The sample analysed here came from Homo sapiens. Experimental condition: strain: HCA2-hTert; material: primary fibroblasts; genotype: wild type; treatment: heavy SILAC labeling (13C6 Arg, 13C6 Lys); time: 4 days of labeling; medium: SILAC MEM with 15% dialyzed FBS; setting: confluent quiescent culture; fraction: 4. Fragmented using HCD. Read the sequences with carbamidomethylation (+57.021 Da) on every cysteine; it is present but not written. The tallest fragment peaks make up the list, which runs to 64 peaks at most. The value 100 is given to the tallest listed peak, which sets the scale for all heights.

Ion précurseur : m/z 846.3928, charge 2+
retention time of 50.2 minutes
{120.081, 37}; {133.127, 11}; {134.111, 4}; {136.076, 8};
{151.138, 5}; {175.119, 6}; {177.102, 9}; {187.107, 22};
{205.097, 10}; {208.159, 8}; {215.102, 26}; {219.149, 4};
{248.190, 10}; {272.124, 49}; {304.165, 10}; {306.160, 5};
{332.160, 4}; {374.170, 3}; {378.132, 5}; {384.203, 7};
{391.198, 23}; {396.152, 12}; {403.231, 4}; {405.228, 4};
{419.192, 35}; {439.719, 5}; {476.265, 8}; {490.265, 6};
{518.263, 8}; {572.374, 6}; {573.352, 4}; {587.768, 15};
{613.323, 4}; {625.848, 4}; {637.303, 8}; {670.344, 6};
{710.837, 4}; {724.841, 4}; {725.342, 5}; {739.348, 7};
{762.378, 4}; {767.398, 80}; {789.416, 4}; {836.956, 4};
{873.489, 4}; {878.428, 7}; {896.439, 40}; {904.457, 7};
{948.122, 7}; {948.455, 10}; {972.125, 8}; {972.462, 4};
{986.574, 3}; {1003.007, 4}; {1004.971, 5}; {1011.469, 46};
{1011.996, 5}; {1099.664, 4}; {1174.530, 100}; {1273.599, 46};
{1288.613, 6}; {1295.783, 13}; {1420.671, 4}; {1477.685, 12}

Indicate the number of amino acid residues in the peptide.
15 residues long.

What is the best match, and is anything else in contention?
#1 DVGFVYDEPGHAVMR [very high]

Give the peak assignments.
{"120.081": "imm(F)", "136.076": "imm(Y)", "175.119": "y1", "177.102": "internal GF-CO", "187.107": "a2", "205.097": "internal GF", "215.102": "b2", "272.124": "b3", "304.165": "internal VGF", "306.160": "y2", "384.203": "y7++", "391.198": "a4", "403.231": "internal VGFV", "405.228": "y3", "419.192": "b4", "439.719": "y8-H2O++", "476.265": "y4", "490.265": "a5", "518.263": "b5", "587.768": "y10++", "613.323": "y5", "637.303": "y11++", "670.344": "y6", "710.837": "y12++", "739.348": "y13++", "767.398": "y7", "878.428": "y8-H2O", "896.439": "y8", "1011.469": "y9", "1174.530": "y10", "1273.599": "y11", "1420.671": "y12", "1477.685": "y13"}

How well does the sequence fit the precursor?
The mass error is -3.7 ppm, as the calculated m/z is 846.3959.

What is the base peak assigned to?
The annotation at m/z 1174.530 is y10, which stands for the last 10 residues (YDEPGHAVMR), charge 1+.

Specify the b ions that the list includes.
b2, b3, b4 and b5.

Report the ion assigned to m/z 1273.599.
The ion observed at m/z 1273.599 is y11. It represents the last 11 residues (VYDEPGHAVMR), charge 1+.